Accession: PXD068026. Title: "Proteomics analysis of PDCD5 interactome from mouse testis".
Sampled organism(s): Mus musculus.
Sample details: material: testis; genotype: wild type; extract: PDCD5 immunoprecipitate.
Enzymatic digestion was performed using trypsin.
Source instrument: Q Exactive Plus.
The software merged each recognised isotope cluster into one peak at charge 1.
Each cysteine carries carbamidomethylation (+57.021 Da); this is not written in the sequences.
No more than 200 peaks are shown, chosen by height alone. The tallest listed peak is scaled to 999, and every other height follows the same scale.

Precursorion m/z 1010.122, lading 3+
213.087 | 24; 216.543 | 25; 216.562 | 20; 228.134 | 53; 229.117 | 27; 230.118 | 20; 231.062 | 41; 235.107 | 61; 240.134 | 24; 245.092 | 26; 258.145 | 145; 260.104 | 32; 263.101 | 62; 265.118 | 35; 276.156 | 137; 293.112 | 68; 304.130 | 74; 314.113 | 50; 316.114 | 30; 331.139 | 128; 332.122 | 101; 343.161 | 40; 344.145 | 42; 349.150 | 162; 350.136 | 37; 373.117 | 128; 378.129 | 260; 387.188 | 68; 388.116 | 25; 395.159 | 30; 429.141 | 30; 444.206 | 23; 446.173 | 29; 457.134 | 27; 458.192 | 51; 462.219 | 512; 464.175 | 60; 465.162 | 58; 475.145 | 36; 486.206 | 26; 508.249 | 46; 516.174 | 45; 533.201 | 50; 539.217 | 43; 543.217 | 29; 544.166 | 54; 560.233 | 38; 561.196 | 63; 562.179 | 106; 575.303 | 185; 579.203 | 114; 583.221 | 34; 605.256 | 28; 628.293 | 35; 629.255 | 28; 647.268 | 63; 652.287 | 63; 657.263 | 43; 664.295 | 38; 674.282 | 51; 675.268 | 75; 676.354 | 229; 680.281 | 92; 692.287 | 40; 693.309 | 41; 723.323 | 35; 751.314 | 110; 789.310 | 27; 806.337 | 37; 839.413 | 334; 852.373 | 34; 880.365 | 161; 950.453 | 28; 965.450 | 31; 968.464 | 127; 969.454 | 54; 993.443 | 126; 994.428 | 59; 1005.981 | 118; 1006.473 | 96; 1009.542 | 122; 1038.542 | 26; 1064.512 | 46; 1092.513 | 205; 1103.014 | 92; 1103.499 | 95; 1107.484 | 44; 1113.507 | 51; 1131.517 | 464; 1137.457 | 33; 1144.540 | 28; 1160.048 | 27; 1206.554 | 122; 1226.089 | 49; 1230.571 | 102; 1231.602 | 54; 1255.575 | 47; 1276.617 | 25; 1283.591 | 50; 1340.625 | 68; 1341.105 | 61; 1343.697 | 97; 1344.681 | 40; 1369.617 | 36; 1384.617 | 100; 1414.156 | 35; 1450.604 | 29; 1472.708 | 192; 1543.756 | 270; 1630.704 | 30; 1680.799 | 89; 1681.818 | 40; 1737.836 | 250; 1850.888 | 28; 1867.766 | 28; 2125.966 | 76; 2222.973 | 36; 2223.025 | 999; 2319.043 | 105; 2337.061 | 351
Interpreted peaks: y2 +EK = 276.156; y4 +GE = 462.219; y5 +L = 575.303; y6 +T = 676.354; y7 +Y = 839.413; y8 +E = 968.464; y9 +Y = 1131.517; y10 +V = 1230.571; y11 +L = 1343.697; y12 +E = 1472.708; y13 +A = 1543.756; y14 +H = 1680.799; y15 +G = 1737.836; y16 +L = 1850.888; y17++ +C = 1005.981; y18 +D = 2125.966; y19 +P = 2223.025; y20 +N = 2337.061; y23++ +DDL = 1340.625; y24++ +F = 1414.156; b3 +NSF = 349.150; b4 +D = 464.175; b5 +D = 579.203; b6 +L = 692.287; b7 +N = 806.337; y2-H2O = 258.145; y3-H2O = 387.188; y4-H2O = 444.206; y8-H2O = 950.453; y9-H2O = 1113.507; y19-H2O++ = 1103.014; y19-NH3++ = 1103.499; y20-H2O = 2319.043; y20-H2O++ = 1160.048; b3-H2O = 331.139; b3-NH3 = 332.122; b4-H2O = 446.173; b5-H2O = 561.196; b5-NH3 = 562.179; b6-H2O = 674.282; b6-NH3 = 675.268; b7-NH3 = 789.310; a6 = 664.295; int PD = 213.087; int LN = 228.134; int DL = 229.117; int DD = 231.062; int SF = 235.107; int FD = 263.101; int YT = 265.118; int YE = 293.112; int GEE = 316.114; int DLN = 343.161; int DDL = 344.145; int SFD = 350.136; int PDC = 373.117; int FDD = 378.129; int SFDD = 465.162; int PDCLGH = 680.281
Peptide: NSFDDLNPDCLGHAELVYEYTLGEEK [near certain]
PTMs: only the fixed ones
Monoisotopic mass: 3027.3444 Da
Intensity explained: 70%
Cleavages seen: 22 of 25
From protein: T-complex protein 1 subunit zeta (Cct6a, Q52KG9)
Protein positions: 334-359